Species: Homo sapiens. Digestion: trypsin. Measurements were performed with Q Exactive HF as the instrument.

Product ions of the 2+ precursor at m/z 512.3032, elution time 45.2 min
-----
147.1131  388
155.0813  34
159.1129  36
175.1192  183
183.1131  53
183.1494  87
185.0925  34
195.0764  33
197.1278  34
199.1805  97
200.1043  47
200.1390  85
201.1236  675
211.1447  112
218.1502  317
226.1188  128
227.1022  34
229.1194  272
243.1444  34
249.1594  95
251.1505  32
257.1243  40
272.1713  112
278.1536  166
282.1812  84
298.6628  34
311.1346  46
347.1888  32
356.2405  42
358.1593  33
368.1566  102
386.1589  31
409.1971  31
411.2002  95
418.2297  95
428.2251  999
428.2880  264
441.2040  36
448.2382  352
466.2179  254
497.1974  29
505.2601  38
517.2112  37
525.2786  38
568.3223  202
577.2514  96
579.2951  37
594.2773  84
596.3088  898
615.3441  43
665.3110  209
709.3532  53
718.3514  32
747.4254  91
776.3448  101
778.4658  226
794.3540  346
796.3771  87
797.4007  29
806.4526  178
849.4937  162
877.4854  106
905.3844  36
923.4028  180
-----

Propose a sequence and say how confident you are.
RGVDPAPLAK
How sure: 99%

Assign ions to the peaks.
y1 = 147.1131; int PL-28 = 183.1494; y2-18 = 200.1390; y2-17 = 201.1236; int PL = 211.1447; y2 = 218.1502; int APL = 282.1812; b6(2+) = 298.6628; b7(2+) = 347.1888; b4-17 = 411.2002; b4 = 428.2251; y4 = 428.2880; b5 = 525.2786; a6 = 568.3223; b6-17 = 579.2951; b6 = 596.3088; b8 = 806.4526; a9 = 849.4937; b9 = 877.4854

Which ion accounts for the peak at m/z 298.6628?
That's b6(2+) at m/z 298.6628, in other words the first 6 residues (RGVDPA), charge 2+.

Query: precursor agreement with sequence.
+4.5 ppm, based on a calculated m/z of 512.3009.

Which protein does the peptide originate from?
E3 ubiquitin-protein ligase HECTD1 (HECTD1, Q9ULT8), residues 220 to 229.